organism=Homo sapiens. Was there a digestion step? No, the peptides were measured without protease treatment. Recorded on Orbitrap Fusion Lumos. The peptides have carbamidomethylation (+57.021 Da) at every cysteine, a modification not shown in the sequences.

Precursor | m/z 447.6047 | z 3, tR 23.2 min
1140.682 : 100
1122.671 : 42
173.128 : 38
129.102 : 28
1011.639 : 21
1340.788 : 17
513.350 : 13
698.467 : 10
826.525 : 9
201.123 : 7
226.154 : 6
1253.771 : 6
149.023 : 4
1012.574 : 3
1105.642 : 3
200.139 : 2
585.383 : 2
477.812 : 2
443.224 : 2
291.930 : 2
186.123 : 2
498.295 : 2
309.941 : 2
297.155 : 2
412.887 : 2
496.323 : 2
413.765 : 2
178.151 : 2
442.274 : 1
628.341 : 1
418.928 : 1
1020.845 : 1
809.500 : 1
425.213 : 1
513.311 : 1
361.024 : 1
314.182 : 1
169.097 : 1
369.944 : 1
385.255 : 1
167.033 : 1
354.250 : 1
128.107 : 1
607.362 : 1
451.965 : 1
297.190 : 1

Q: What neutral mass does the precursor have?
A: 1339.792 Da, which is the difference m/z − 1.00728 multiplied by 3.

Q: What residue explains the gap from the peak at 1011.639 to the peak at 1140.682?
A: Observed difference: 129.043. Matching residue: glutamate (E). Residue mass: 129.043.

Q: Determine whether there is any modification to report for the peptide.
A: No modifications to list.

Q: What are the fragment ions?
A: y4 at 513.350 | y6 +GK at 698.467 | y7 +Q at 826.525 | y7^2+ at 413.765 | y8^2+ +K at 477.812 | y9 +G at 1011.639 | y10 +E at 1140.682 | y11 +I at 1253.771 | b2 +SI at 201.123 | y1-18 at 129.102 | y3-17^2+ at 200.139 | y4-17 at 496.323 | y7-17 at 809.500 | y10-18 at 1122.671 | a2 at 173.128 | internal GK at 186.123 | internal KP at 226.154 | internal GKQ at 314.182 | internal KQGK at 442.274 | internal EGKQ at 443.224

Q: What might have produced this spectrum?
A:
1. SIEGKQGKPRLK	almost certain

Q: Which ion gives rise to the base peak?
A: The annotation at m/z 1140.682 is y10, which stands for the last 10 residues (EGKQGKPRLK), charge 1+.

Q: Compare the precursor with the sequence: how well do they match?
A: Expected m/z 447.6051; deviation -1.0 ppm.